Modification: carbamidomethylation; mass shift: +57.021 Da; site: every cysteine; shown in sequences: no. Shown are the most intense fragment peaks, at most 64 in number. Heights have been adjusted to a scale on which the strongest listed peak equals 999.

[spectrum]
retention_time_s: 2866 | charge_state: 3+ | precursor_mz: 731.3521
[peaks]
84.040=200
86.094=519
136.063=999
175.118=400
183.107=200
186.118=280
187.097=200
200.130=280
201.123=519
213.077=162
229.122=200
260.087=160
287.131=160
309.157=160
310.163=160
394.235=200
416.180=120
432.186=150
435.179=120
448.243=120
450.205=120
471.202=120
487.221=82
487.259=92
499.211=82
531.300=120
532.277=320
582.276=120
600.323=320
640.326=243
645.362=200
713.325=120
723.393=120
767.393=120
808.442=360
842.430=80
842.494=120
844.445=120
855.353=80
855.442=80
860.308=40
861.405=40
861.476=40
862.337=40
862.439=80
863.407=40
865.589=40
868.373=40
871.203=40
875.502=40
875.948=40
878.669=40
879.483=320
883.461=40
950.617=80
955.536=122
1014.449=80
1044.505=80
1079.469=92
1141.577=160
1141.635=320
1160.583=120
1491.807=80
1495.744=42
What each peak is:
- 175.12: y1
- 532.28: y5
- 645.36: y6
- 808.44: y7
- 879.48: y8
- 229.12: b2
- 855.35: b8
- 861.48: y8-H2O
- 862.44: y8-NH3
- 201.12: a2
- 287.13: ASQ internal
- 309.16: PPN internal
- 432.19: LGNM(+15.99) internal
- 582.28: PPNIC internal
- 86.09: Imm-L/I
Ranked matches:
#1 DLGNM(+15.99)PPNICNAAYLASQAR (confidence 90%)
Error: +8.9 ppm
Backbone bonds with an ion: 7 of 19
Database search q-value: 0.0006
Precursor neutral mass: 2191.034 Da
Order not fixed by the main ion series: D1-L2, G3-N8, I9-A12, A16-A19

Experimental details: Cleaved with trypsin.